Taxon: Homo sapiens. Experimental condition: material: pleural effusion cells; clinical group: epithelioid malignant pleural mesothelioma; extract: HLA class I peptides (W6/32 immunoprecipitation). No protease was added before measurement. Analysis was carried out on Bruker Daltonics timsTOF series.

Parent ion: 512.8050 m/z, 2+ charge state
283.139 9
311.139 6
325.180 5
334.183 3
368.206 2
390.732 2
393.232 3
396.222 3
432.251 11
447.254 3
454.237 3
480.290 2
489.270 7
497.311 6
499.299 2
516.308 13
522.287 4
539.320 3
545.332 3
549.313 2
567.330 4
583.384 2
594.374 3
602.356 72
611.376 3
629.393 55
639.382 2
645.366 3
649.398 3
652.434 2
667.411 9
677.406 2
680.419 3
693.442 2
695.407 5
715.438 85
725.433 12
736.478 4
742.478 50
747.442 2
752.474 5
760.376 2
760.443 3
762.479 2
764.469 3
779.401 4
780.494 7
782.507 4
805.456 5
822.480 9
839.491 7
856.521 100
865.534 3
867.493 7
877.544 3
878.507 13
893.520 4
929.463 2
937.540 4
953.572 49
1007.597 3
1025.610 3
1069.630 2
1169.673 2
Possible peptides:
- APNLLRVEI	0.99
PTMs: none; Precursor error: -11.9 ppm; Explained intensity: 49%; Backbone bonds with an ion: 7 of 8; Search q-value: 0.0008; Protein match: Sialoadhesin (SIGLEC1, Q9BZZ2); Residues: 668-676; Taxon: Homo sapiens; Precursor neutral mass: 1023.595 Da
Labelled peaks: b3 = 283.139 | int PNL = 325.180 | b4 = 396.222 | b8²⁺ = 447.254 | int NLLR = 497.311 | y4 = 516.308 | int PNLLR = 594.374 | y5-H2O = 611.376 | y5 = 629.393 | int PNLLRV = 693.442 | a7 = 736.478 | y6 = 742.478 | b7-NH3 = 747.442 | b7 = 764.469 | y7-NH3 = 839.491 | y7 = 856.521 | b8 = 893.520 | y8 = 953.572